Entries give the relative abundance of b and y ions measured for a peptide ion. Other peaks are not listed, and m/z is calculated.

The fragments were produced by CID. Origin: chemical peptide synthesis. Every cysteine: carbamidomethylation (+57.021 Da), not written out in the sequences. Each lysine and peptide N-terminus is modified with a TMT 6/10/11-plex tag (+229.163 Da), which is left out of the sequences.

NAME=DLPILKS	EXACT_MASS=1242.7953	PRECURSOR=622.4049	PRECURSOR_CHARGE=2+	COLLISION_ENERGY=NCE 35
m/z	Relative intensity	Annotation
345.197	629	b1+
458.281	669	b2+
463.308	140	y2+
555.334	100	b3+
569.884	529	b6++
576.392	130	y3+
668.418	110	b4+
689.476	50	y4+
781.502	100	b5+
786.529	999	y5+
899.613	280	y6+

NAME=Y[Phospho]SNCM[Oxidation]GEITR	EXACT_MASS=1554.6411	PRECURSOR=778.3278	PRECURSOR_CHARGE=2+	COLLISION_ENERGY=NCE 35
m/z	Relative intensity	Annotation
276.167	270	y2+
288.161	50	y5++
389.251	929	y3+
441.694	20	y7++
473.200	450	b1+
498.716	90	y8++
518.293	300	y4+
542.232	40	y9++
560.232	200	b2+
575.315	889	y5+
674.275	999	b3+
722.350	390	y6+
834.305	539	b4+
882.381	250	y7+
981.341	470	b5+
996.424	180	y8+
1038.362	150	b6+
1083.456	500	y9+
1167.405	689	b7+
1280.489	500	b8+
1381.537	220	b9+

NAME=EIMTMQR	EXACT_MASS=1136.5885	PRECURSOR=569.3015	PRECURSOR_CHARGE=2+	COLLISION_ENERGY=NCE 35
m/z	Relative intensity	Annotation
175.119	266	y1+
268.136	67	y4++
359.213	599	b1+
434.218	133	y3+
472.297	400	b2+
535.266	266	y4+
603.337	599	b3+
666.306	533	y5+
704.385	999	b4+
779.390	799	y6+
835.426	666	b5+
963.484	666	b6+

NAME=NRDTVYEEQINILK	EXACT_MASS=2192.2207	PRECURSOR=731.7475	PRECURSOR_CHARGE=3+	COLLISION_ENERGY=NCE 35
m/z	Relative intensity	Annotation
308.174	170	b3++
344.213	20	b1+
376.276	400	y1+
408.232	20	b5++
479.318	10	y6++
489.360	839	y2+
500.314	10	b2+
554.285	190	b7++
602.444	270	y3+
608.361	10	y8++
615.341	80	b3+
618.807	360	b8++
682.836	559	b9++
689.893	10	y9++
716.487	729	y4+
739.427	190	y10++
796.399	999	b11++
815.457	40	b5+
829.571	200	y5+
852.941	739	b12++
909.483	300	b13++
925.515	10	y13++
957.629	80	y6+
978.521	40	b6+
1086.672	60	y7+
1107.563	40	b7+
1215.715	10	y8+
1236.606	70	b8+
1364.664	50	b9+
1477.846	30	y10+
1578.894	30	y11+

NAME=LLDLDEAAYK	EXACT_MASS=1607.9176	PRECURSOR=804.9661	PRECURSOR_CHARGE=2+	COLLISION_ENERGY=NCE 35
m/z	Relative intensity	Annotation
343.254	210	b1+
376.276	160	y1+
456.338	160	b2+
539.339	230	y2+
571.365	999	b3+
610.376	190	y3+
681.413	250	y4+
684.449	150	b4+
810.456	400	y5+
925.483	220	y6+
928.519	230	b6+
999.556	190	b7+
1038.567	739	y7+
1070.593	210	b8+
1153.594	240	y8+
1233.656	110	b9+
1266.678	240	y9+